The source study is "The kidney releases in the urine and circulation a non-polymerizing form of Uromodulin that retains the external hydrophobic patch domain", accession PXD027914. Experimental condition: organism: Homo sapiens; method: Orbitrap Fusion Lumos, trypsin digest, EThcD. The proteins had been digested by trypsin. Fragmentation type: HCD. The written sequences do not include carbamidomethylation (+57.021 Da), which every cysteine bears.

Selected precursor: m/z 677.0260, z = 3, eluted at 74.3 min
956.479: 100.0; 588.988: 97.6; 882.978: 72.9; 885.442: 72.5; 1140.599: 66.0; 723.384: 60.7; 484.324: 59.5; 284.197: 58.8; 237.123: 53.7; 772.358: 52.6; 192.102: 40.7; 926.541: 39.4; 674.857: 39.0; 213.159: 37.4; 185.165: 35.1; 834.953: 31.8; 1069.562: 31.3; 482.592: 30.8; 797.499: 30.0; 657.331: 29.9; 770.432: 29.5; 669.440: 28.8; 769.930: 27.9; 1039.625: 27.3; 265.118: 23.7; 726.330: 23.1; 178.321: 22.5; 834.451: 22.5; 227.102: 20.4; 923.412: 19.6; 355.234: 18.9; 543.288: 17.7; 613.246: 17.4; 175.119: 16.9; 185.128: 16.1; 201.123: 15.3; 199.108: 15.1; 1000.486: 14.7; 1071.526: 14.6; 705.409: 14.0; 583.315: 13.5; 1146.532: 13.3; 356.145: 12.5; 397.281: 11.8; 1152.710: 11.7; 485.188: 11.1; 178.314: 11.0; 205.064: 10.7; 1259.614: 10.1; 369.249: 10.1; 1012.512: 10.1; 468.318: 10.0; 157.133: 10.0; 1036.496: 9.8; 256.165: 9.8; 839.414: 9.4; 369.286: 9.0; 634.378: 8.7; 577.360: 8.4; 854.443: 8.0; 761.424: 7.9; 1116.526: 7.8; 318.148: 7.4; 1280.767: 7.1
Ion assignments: 175.119 (y_1) | 237.123 (a_2) | 265.118 (b_2) | 355.234 (int QLL) | 356.145 (int PEE) | 484.324 (y_4) | 485.188 (int PEEE) | 588.988 (y_15+++) | 613.246 (int PEEEQ) | 669.440 (y_6) | 705.409 (y_12++) | 726.330 (int PEEEQL) | 761.424 (y_13-NH3++) | 769.930 (y_13++) | 770.432 (y_13++ 13C) | 797.499 (y_7) | 834.451 (y_14++) | 834.953 (y_14++ 13C) | 882.978 (y_15++) | 926.541 (y_8) | 1039.625 (y_9) | 1152.710 (y_10) | 1280.767 (y_11)
First choice: YTPEEEQLLEQGKPVIR - high, 99%
Mods: none
Monoisotopic mass: 2028.0528 Da
Precursor mass error: +1.7 ppm
Explained intensity: 41%
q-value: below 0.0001
Probable second peptide in the scan: IVALALDNPEAAR/2 at m/z 676.88, with 213.159 (b_2) | 284.197 (b_3) | 397.281 (b_4) | 468.318 (b_5) | 543.288 (y_5) | 657.331 (y_6) | 772.358 (y_7) | 885.442 (y_8) | 956.479 (y_9) | 1069.562 (y_10) | 1140.599 (y_11)